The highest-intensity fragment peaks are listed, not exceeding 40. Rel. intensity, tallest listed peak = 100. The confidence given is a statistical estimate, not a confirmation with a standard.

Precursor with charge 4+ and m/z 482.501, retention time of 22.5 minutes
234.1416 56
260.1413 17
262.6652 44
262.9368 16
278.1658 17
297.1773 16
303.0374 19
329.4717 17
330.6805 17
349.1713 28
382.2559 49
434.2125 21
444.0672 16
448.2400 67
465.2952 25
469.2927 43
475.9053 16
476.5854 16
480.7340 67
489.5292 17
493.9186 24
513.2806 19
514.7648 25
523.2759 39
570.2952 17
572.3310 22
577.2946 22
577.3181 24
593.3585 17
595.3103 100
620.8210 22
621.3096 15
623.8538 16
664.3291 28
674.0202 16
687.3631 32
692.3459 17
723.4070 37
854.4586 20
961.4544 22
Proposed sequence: RPKSMSTDGLMKFVDSK
Confidence: confident
Monoisotopic mass: 1925.9703 Da
Protein: Citrate synthase, mitochondrial (Cs, Q9CZU6)
Protein positions: 448-464
Protein's organism: Mus musculus
Neutral mass: 1925.975 Da
Order not fixed by the main ion series: R1-K3, D8-G9, S16-K17
Explained peaks: 234.1416 [y2]; 260.1413 [int. MK]; 349.1713 [y3]; 382.2559 [b3]; 448.2400 [y4]; 469.2927 [b4]; 480.7340 [b9 2+]; 493.9186 [b13 3+]; 570.2952 [y10 2+]; 577.2946 [y5-H2O]; 595.3103 [y5]; 620.8210 [y11 2+]; 664.3291 [y12 2+]; 687.3631 [b6]; 723.4070 [y6]; 854.4586 [y7]

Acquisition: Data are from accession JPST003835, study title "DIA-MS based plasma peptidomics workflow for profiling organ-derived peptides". This sample is of Mus musculus origin. The study builds a DIA-MS peptidomics workflow for mouse plasma, using organ-derived peptides to make empirical spectral libraries. Peptide extracts from plasma and eleven organs were acquired by DDA and DIA, used to build libraries, and then applied to plasma DIA data. Sample details: material: kidney; extract: endogenous peptide extract. Sample preparation did not include digestion with a protease. The experiment used timsTOF HT as its mass spectrometer.